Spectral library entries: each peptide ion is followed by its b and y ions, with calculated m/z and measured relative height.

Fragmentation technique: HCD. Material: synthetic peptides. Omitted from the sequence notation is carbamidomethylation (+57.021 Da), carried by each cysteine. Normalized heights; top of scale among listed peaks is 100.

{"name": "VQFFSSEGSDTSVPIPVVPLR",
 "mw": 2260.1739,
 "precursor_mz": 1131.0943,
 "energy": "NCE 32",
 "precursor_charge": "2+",
 "peakList": [[175.119, 7, "y_1"], [228.134, 45, "b_2"], [375.203, 25, "b_3"], [385.256, 50, "y_3"], [484.324, 21, "y_4"], [522.271, 4, "b_4"], [583.393, 2, "y_5"], [609.303, 3, "b_5"], [680.445, 87, "y_6"], [696.335, 1, "b_6"], [793.529, 2, "y_7"], [825.378, 3, "b_7"], [890.582, 100, "y_8"], [969.431, 1, "b_9"], [989.651, 9, "y_9"], [1076.683, 10, "y_10"], [1084.458, 1, "b_10"], [1177.730, 12, "y_11"], [1185.506, 1, "b_11"], [1292.757, 7, "y_12"], [1379.789, 6, "y_13"], [1436.811, 19, "y_14"], [1565.853, 6, "y_15"], [1652.885, 7, "y_16"], [1739.917, 9, "y_17"], [1886.986, 4, "y_18"]]}

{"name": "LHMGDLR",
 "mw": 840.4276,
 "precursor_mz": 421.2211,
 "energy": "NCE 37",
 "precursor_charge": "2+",
 "peakList": [[175.119, 21, "y_1"], [251.150, 35, "b_2"], [288.203, 100, "y_2"], [364.679, 9, "y_6^2"], [382.191, 3, "b_3"], [460.251, 10, "y_4"], [591.292, 36, "y_5"], [728.351, 1, "y_6"]]}

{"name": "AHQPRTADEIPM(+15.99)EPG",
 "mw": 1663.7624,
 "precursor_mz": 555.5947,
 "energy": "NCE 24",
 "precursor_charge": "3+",
 "peakList": [[173.092, 100, "y_2"], [209.103, 7, "b_2"], [302.135, 5, "y_3"], [337.162, 7, "b_3"], [439.217, 1, "b_8^2"], [503.739, 14, "b_9^2"], [546.223, 6, "y_5"], [560.281, 39, "b_10^2"], [608.807, 8, "b_11^2"], [682.325, 25, "b_12^2"], [746.846, 64, "b_13^2"], [877.427, 2, "b_8"], [1006.470, 7, "b_9"], [1119.554, 36, "b_10"]]}

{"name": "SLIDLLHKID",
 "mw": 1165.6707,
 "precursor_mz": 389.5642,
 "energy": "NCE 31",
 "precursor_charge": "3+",
 "peakList": [[134.045, 11, "y_1"], [201.123, 100, "b_2"], [247.129, 8, "y_2"], [256.645, 14, "y_4^2"], [313.187, 17, "y_5^2"], [369.729, 30, "y_6^2"], [375.224, 44, "y_3"], [427.243, 68, "y_7^2"], [483.785, 50, "y_8^2"], [512.283, 81, "y_4"], [625.367, 38, "y_5"], [738.451, 19, "y_6"], [853.478, 52, "y_7"]]}

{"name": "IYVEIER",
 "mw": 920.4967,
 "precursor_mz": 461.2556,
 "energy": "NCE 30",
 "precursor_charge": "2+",
 "peakList": [[175.119, 7, "y_1"], [277.155, 21, "b_2"], [304.162, 2, "y_2"], [323.182, 1, "y_5^2"], [376.223, 1, "b_3"], [417.246, 12, "y_3"], [546.288, 28, "y_4"], [645.357, 100, "y_5"], [808.420, 42, "y_6"]]}

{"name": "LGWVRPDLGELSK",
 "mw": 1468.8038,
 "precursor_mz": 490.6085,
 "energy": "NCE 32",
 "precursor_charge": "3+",
 "peakList": [[147.113, 11, "y_1"], [171.113, 10, "b_2"], [234.145, 22, "y_2"], [347.229, 8, "y_3"], [357.192, 2, "b_3"], [507.783, 6, "y_9^2"], [533.293, 4, "y_5"], [557.317, 29, "y_10^2"], [646.377, 8, "y_6"], [650.356, 37, "y_11^2"], [678.867, 100, "y_12^2"], [824.441, 3, "b_7"], [858.457, 5, "y_8"], [1123.589, 6, "b_10"]]}

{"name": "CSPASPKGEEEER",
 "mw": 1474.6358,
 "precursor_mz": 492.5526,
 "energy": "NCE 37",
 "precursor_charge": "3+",
 "peakList": [[175.119, 26, "y_1"], [248.070, 18, "b_2"], [304.162, 31, "y_2"], [433.204, 9, "y_3"], [438.707, 24, "y_7^2"], [487.233, 63, "y_8^2"], [530.749, 38, "y_9^2"], [562.247, 18, "y_4"], [566.267, 14, "y_10^2"], [614.794, 33, "y_11^2"], [658.310, 4, "y_12^2"], [691.289, 10, "y_5"], [748.311, 100, "y_6"], [876.406, 25, "y_7"], [973.458, 62, "y_8"], [1060.491, 16, "y_9"], [1131.528, 9, "y_10"]]}

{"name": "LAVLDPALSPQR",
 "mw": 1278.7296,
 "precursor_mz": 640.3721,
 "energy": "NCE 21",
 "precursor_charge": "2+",
 "peakList": [[175.119, 2, "y_1"], [185.128, 18, "b_2"], [284.197, 38, "b_3"], [384.722, 7, "y_7^2"], [397.281, 15, "b_4"], [400.230, 10, "y_3"], [442.235, 3, "y_8^2"], [487.262, 21, "y_4"], [498.777, 4, "y_9^2"], [512.308, 54, "b_5"], [548.311, 22, "y_10^2"], [583.830, 3, "y_11^2"], [600.346, 4, "y_5"], [609.361, 2, "b_6"], [671.383, 2, "y_6"], [680.398, 3, "b_7"], [768.436, 100, "y_7"], [793.482, 12, "b_8"], [880.514, 6, "b_9"], [883.463, 44, "y_8"], [996.547, 30, "y_9"], [1095.616, 7, "y_10"], [1105.625, 2, "b_11"]]}

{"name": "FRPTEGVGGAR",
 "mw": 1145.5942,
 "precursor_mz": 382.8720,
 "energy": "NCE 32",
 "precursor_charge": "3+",
 "peakList": [[152.092, 3, "y_3^2"], [175.119, 16, "y_1"], [180.603, 2, "y_4^2"], [246.156, 6, "y_2"], [303.178, 11, "y_3"], [304.177, 14, "b_2"], [316.164, 2, "b_5^2"], [344.674, 3, "b_6^2"], [360.199, 100, "y_4"], [459.267, 6, "y_5"], [502.277, 7, "b_4"], [516.289, 14, "y_6"], [631.320, 10, "b_5"], [645.331, 2, "y_7"], [688.341, 48, "b_6"]]}

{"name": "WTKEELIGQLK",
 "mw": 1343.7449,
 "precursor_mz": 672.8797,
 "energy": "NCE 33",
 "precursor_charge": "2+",
 "peakList": [[147.113, 64, "y_1"], [260.197, 36, "y_2"], [288.134, 26, "b_2"], [388.255, 6, "y_3"], [445.277, 70, "y_4"], [529.316, 74, "y_9^2"], [545.272, 17, "b_4"], [558.361, 30, "y_5"], [579.840, 47, "y_10^2"], [671.445, 28, "y_6"], [787.398, 6, "b_6"], [800.488, 51, "y_7"], [900.483, 15, "b_7"], [929.530, 100, "y_8"], [1057.625, 53, "y_9"], [1085.563, 11, "b_9"], [1158.673, 32, "y_10"]]}

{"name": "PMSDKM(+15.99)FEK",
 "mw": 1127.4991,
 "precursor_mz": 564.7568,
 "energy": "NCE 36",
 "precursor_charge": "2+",
 "peakList": [[147.113, 91, "y_1"], [229.101, 64, "b_2"], [276.155, 7, "y_2"], [316.133, 11, "b_3"], [423.224, 39, "y_3"], [431.159, 29, "b_4"], [450.710, 7, "y_7^2"], [516.230, 25, "y_8^2"], [559.254, 20, "b_5"], [570.259, 36, "y_4"], [698.354, 41, "y_5"], [813.381, 11, "y_6"], [900.413, 100, "y_7"], [1031.454, 68, "y_8"]]}

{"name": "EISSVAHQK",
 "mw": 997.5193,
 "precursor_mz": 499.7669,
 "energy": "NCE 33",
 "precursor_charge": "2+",
 "peakList": [[147.113, 97, "y_1"], [243.134, 14, "b_2"], [275.171, 31, "y_2"], [335.188, 23, "y_6^2"], [378.704, 21, "y_7^2"], [412.230, 35, "y_3"], [483.267, 53, "y_4"], [582.336, 30, "y_5"], [669.368, 40, "y_6"], [756.400, 100, "y_7"]]}

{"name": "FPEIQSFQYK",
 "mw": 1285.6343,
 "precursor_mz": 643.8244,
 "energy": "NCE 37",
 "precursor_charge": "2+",
 "peakList": [[147.113, 44, "y_1"], [245.128, 60, "b_2"], [310.176, 82, "y_2"], [374.171, 62, "b_3"], [438.235, 35, "y_3"], [487.255, 10, "b_4"], [570.290, 44, "y_9^2"], [585.303, 38, "y_4"], [615.314, 9, "b_5"], [672.335, 89, "y_5"], [702.346, 14, "b_6"], [800.394, 66, "y_6"], [849.414, 2, "b_7"], [913.478, 100, "y_7"], [977.473, 2, "b_8"], [1042.520, 75, "y_8"], [1139.573, 18, "y_9"]]}

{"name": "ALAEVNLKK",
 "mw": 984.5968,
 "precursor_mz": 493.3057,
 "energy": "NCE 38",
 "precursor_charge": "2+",
 "peakList": [[147.113, 17, "y_1"], [185.128, 100, "b_2"], [256.166, 14, "b_3"], [275.208, 47, "y_2"], [301.205, 2, "y_5^2"], [365.727, 2, "y_6^2"], [385.208, 4, "b_4"], [388.292, 22, "y_3"], [401.245, 7, "y_7^2"], [457.787, 2, "y_8^2"], [502.335, 27, "y_4"], [601.403, 33, "y_5"], [730.446, 26, "y_6"], [801.483, 67, "y_7"], [914.567, 2, "y_8"]]}